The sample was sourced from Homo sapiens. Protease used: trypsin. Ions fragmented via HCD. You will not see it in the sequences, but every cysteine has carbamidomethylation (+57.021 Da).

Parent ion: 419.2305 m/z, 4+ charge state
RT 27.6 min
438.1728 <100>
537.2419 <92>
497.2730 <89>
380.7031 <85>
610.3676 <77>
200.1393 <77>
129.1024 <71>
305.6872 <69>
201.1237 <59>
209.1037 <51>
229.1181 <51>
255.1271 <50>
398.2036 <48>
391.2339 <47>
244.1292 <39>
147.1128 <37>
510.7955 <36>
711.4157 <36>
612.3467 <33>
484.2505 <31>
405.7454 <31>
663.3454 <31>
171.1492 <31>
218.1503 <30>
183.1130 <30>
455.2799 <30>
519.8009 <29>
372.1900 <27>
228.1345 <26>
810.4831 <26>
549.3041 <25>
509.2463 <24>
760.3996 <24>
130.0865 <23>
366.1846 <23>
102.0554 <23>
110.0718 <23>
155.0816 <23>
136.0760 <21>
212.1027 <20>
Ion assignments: 147.11: y1 +K; 218.15: y2 +A; 484.25: y4 +HE; 612.35: y5 +K; 711.42: y6 +V; 810.48: y7 +V; 405.75: y7 2+; 455.28: y8 2+ +V; 519.80: y9 2+ +E; 209.10: b2 +AH; 438.17: b4 +ND; 537.24: b5 +V; 129.10: y1-H2O; 130.09: y1-NH3; 200.14: y2-H2O; 201.12: y2-NH3; 510.80: y9-H2O 2+; 509.25: a5; 229.12: internal-VE; 102.06: imm E; 110.07: imm H
Top candidate: AHNDVVEVVVKHEAK
Assignment confidence: 99%
Runners-up: nothing close
Elemental formula: C73H120N22O23
Monoisotopic mass: 1672.8897 Da
Precursor error: +1.9 ppm
Cleavages seen: 11 of 14
Source protein: Poly [ADP-ribose] polymerase tankyrase-2 (TNKS2, Q9H2K2)
Precursor neutral mass: 1672.893 Da